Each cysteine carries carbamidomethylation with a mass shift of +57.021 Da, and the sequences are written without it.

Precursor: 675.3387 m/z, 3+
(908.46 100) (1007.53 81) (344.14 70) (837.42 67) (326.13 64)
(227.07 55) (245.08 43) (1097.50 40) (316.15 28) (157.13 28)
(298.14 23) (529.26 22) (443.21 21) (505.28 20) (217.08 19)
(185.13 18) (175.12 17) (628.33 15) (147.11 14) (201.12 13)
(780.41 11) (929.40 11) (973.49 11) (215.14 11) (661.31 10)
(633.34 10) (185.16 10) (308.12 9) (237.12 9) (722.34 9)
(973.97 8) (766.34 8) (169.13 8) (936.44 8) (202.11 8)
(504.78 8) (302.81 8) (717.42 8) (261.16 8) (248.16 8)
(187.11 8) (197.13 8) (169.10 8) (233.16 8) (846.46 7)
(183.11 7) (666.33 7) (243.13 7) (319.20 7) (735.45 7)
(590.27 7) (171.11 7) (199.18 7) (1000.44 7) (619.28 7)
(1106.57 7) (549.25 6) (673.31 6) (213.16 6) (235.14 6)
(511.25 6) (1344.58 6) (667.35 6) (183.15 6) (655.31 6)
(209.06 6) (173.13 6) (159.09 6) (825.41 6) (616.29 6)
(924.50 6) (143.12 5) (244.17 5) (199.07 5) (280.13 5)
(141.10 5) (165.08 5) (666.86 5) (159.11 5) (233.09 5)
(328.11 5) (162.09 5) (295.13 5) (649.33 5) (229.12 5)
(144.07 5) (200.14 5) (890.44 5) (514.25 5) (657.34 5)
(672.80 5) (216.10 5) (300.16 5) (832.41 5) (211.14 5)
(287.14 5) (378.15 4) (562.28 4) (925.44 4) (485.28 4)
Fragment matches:
175.12: y1+ +R
619.28: y5+
766.34: y6+ +F
929.40: y7+ +Y
1000.44: y8+ +A
1097.50: y9+ +P
549.25: y9++
144.07: b1+ +[+42.0106]-T
243.13: b2+ +V
529.26: b5+ +TNA
628.33: b6+ +V
590.27: y10-NH3++
511.25: b5-H2O+
1007.53: b10-NH3+
215.14: a2+
Candidates, best first:
1. [+42.0106]-TVTNAVVTVPAYFNDSQR, favoured, 65%
2. other, outside chance, 35%
Measured neutral mass: 2022.994 Da

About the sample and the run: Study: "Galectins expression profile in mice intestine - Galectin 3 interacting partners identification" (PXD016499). Sampled organism(s): Mus musculus. The sample was digested using trypsin. MS2 fragmentation method: HCD.